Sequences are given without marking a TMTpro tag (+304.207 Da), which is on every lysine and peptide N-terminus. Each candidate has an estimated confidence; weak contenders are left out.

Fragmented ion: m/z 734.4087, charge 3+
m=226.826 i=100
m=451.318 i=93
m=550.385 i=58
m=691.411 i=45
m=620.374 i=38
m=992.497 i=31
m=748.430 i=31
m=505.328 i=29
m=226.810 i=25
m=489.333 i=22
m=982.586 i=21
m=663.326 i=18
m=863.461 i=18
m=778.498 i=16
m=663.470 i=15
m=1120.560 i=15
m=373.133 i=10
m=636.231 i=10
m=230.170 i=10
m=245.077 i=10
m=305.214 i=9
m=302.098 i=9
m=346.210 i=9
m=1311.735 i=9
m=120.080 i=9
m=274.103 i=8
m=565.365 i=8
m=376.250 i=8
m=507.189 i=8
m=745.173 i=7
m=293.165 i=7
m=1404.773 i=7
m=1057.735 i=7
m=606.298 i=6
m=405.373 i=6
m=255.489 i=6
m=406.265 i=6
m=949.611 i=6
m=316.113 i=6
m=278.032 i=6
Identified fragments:
120.08 → imm. F
245.08 → N(deam)E internal
302.10 → GN(deam)E internal
305.21 → tag ion
373.13 → N(deam)EQ internal
376.25 → b1
451.32 → y1
489.33 → b2
550.39 → y2
620.37 → b3
663.47 → y3
691.41 → b4
748.43 → b5
778.50 → y4
863.46 → b6
982.59 → y6
992.50 → b7
1120.56 → b8
Candidate peptides:
* ALMAGN(deam)EQVGFDLVK (99%)
Modified residues: deamidation on N6 | Chemical formula: C86[13C]14H163N19[15N]4O29S | Precursor error: -0.7 ppm | Bond coverage: 13 of 14 | Precursor neutral mass: 2200.204 Da

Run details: The digest was prepared with trypsin. These spectra were measured on Orbitrap Fusion Lumos.